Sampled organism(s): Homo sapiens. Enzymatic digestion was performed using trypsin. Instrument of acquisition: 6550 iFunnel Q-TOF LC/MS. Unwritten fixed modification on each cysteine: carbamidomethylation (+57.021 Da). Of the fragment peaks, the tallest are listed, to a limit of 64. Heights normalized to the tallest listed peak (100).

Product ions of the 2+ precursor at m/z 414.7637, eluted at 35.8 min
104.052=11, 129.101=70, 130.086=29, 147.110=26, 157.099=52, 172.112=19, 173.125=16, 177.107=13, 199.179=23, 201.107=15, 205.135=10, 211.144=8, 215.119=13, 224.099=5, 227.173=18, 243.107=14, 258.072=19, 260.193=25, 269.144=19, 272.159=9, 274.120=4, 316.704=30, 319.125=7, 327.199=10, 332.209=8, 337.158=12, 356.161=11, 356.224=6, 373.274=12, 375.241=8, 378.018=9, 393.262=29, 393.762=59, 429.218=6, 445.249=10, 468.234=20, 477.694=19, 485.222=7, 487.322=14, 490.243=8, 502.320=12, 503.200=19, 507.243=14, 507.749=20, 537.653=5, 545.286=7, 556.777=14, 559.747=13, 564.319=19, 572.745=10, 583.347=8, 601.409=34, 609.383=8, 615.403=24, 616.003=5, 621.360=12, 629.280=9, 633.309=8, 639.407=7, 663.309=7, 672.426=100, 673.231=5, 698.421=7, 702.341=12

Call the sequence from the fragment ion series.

Charge 2+ and m/z 414.7637 put the neutral mass of the precursor at 827.513 Da.

y series (read from the C-terminus; start 19.018, water plus a proton):
y1 147.110: +128.092 = K
y2 260.193: +113.083 = L/I
y3 373.274: +113.081 = L/I
y4 502.320: +129.046 = E
y5 615.403: +113.083 = L/I
y6 672.426: +57.023 = G
MH+ - last y ion: 156.09 = a gap consistent with R, or G + V

b ladder, starting at 1.007 for a proton, read from the N-terminus:
b? 157.099: +156.092 = a gap consistent with R, or G + V
b? 327.199: +170.100 = a gap consistent with A + V, or G + L/I

Putting the steps together: {156.092}GLELLK. This is not a full sequence. L is written for L/I.

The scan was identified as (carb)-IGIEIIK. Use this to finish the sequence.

156.092: (carb)-I, 156.090 by calculation
Peptide mass: 827.512 Da (calculated).

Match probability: 90%
Peak annotations: 129.101 a_1, 130.086 y_1-NH3, 147.110 y_1, 157.099 b_1, 260.193 y_2, 327.199 b_3, 373.274 y_3, 502.320 y_4, 615.403 y_5, 672.426 y_6